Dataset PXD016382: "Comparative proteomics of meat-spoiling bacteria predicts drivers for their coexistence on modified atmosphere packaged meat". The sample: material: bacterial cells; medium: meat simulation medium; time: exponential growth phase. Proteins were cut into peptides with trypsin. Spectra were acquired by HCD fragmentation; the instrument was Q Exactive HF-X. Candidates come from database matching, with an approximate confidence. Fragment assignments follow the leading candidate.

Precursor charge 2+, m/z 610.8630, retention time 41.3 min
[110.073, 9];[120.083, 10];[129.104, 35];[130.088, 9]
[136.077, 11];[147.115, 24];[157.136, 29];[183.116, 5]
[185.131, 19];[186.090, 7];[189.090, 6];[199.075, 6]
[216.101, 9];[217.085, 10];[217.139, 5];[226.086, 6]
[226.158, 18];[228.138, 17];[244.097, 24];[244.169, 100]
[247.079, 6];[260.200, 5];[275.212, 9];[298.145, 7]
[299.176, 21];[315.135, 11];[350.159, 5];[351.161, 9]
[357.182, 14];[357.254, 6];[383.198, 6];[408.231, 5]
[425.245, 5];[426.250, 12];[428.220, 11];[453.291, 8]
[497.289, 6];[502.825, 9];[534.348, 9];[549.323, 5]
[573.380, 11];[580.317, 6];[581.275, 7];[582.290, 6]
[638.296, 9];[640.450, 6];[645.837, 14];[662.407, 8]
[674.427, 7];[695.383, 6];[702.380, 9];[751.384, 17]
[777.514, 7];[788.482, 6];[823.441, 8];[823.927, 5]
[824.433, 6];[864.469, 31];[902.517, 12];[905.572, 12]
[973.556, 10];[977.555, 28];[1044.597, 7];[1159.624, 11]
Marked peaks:
  147.115 y1
  244.169 y2
  357.254 y3
  640.450 y6
  777.514 y7
  905.572 y9
  453.291 y9++
  502.825 y10++
  217.085 b2
  581.275 b6
  638.296 b7
  751.384 b8
  864.469 b9
  977.555 b10
  129.104 y1-H2O
  130.088 y1-NH3
  226.158 y2-H2O
  199.075 b2-H2O
  298.145 b3-H2O
  189.090 a2
  228.138 internal VGA
  110.073 Imm-H
Peptide matches: {"DTVGAHGIIIPK": "99%"}
PTMs: none | Calculated monoisotopic mass: 1219.6925 Da | Precursor error: +15.5 ppm | Intensity explained: 49% | Backbone bonds with an ion: 9 of 11 | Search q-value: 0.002 | Source protein: 23S rRNA (Guanosine(2251)-2'-O)-methyltransferase RlmB (rlmB, A0A1D2KGZ7) | Observed mass: 1219.711 Da | Cleavage: one end was not made by the enzyme | Order not shown by the fragments: D1-T2, G4-A5